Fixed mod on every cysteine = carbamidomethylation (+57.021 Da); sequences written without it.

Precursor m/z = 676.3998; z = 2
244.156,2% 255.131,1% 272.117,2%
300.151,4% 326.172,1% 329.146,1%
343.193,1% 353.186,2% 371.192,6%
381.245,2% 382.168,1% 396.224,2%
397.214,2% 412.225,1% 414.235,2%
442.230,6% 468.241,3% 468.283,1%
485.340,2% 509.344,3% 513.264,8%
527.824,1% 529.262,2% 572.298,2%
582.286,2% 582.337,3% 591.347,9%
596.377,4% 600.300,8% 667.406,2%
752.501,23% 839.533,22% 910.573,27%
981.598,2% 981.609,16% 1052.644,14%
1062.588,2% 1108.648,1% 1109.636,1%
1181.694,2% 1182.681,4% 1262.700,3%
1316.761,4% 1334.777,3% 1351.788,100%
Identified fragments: 485.340 y4 | 752.501 y7 +PGL | 839.533 y8 +S | 910.573 y9 +A | 981.609 y10 +A | 1052.644 y11 +A | 1181.694 y12 +E | 591.347 y12++ | 300.151 b3 +GLE | 371.192 b4 +A | 442.230 b5 +A | 513.264 b6 +A | 600.300 b7 +S | 1108.648 b12 | 582.337 y12-H2O++ | 353.186 b4-H2O | 582.286 b7-H2O | 414.235 a5 | 1351.788 p | 509.344 int. PGLLK
Possible sequences:
1. GLEAAASPGLLKPK (99%)
Mods: none; Elemental formula: C61H106N16O18; Mass error: -1.5 ppm; Backbone bonds with an ion: 8 of 13; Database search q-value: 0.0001; Protein: Sal-like protein 2 (Sall2, Q9QX96); Species: Mus musculus; Neutral mass: 1350.785 Da

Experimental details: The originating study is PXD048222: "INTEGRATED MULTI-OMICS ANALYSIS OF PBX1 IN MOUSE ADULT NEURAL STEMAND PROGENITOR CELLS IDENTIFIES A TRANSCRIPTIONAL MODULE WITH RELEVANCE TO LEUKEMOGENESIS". Sample from Mus musculus. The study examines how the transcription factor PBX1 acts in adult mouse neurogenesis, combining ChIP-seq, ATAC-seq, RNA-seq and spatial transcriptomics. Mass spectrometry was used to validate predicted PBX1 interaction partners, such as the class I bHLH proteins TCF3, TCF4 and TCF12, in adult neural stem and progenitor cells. Protease used: trypsin. Instrument of acquisition: timsTOF Pro 2. Fragment peaks have been charge-reduced to 1+ wherever their charge could be determined.